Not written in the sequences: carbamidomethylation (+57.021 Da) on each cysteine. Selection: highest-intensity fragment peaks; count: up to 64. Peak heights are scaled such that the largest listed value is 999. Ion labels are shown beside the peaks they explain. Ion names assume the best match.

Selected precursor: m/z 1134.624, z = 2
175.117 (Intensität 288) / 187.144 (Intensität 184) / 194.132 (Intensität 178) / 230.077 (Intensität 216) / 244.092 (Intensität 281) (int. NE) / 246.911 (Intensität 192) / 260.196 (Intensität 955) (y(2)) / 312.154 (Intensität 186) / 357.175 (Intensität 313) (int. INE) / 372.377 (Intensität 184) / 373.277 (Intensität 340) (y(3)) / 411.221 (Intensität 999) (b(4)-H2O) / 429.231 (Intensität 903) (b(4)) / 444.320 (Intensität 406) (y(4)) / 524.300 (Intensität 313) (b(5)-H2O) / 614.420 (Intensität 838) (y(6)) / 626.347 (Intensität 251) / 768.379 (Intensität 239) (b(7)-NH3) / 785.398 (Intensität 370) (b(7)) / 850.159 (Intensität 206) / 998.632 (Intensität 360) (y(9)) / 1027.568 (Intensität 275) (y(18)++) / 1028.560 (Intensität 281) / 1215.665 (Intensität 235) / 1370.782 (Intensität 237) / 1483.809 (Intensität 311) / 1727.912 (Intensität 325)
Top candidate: VDITINEIEQDLRDGLALIK (0.90)
Cleavages seen: 8 of 19
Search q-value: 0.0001
Source protein: Alpha-actinin (TRIADDRAFT_37811, B3S0V2)
Protein positions: 46-65

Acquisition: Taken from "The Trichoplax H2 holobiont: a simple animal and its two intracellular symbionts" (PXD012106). The material is from Trichoplax sp. H2. Experimental condition: material: whole animals. Proteins were proteolysed with trypsin. Tandem mass spectra were obtained on Q Exactive by means of HCD fragmentation.